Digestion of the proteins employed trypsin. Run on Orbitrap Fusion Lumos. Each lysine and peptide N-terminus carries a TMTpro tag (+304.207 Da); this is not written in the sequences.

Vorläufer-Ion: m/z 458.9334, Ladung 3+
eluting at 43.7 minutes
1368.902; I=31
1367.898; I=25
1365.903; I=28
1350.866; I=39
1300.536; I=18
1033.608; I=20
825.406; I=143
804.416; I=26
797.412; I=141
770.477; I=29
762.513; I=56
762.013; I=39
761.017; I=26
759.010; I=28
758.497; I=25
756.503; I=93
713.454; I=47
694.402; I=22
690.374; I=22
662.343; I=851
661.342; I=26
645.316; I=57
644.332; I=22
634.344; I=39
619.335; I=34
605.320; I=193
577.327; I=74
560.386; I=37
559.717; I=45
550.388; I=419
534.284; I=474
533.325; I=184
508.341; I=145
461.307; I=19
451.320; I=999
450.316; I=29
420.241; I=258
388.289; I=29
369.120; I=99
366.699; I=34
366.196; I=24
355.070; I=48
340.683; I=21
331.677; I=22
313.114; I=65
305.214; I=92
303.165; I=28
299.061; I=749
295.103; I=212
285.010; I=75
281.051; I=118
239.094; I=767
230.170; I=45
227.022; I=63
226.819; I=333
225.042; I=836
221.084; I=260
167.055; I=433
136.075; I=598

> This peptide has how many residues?
It contains 7 residues.

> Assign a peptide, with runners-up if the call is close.
DNAGYVK, high

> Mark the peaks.
Y immonium at 136.075; whole tag at 305.214; b1+ at 420.241; y1+ at 451.320; b2+ at 534.284; y2+ at 550.388; a3+ at 577.327; b3+ at 605.320; a4+ at 634.344; b4-H2O+ at 644.332; b4-NH3+ at 645.316; b4+ at 662.343; y3+ at 713.454; y4+ at 770.477; a5+ at 797.412; b5+ at 825.406

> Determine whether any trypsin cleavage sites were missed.
No, none.

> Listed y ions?
y1, y2, y3 and y4.

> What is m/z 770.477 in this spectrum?
mz=770.477; ion=y4+; description=the last 4 residues (GYVK), charge 1+

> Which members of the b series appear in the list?
b1, b2, b3, b4 and b5.